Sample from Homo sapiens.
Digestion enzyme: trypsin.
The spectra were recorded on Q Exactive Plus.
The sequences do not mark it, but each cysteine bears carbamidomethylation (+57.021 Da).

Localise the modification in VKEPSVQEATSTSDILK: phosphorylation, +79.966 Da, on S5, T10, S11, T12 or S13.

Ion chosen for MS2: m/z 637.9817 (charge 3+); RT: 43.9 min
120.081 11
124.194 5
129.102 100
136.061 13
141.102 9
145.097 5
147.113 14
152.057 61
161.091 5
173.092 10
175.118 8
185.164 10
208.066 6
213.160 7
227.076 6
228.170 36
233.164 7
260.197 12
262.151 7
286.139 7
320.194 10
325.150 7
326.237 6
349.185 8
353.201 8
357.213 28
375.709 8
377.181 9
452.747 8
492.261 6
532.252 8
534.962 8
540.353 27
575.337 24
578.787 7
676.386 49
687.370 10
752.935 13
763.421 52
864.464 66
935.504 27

Modified at S5: VKEPS(ph)VQEATSTSDILK. The site that agrees with y8 at 864.464 and y9 at 935.504 is S5 and not T10. Putting the modification on S5 matches y7 at 763.421, y8 at 864.464 and y9 at 935.504; putting it on S11 does not. y6 at 676.386, y7 at 763.421 and y8 at 864.464 will fit S5 but will not fit T12.

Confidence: confident, 99%
Ions assigned: 129.10 y1-18; 145.10 internal AT-28; 147.11 y1; 173.09 internal AT; 228.17 b2; 260.20 y2; 357.21 b3; 375.71 b7-98^2+; 575.34 y5; 676.39 y6; 763.42 y7; 864.46 y8; 935.50 y9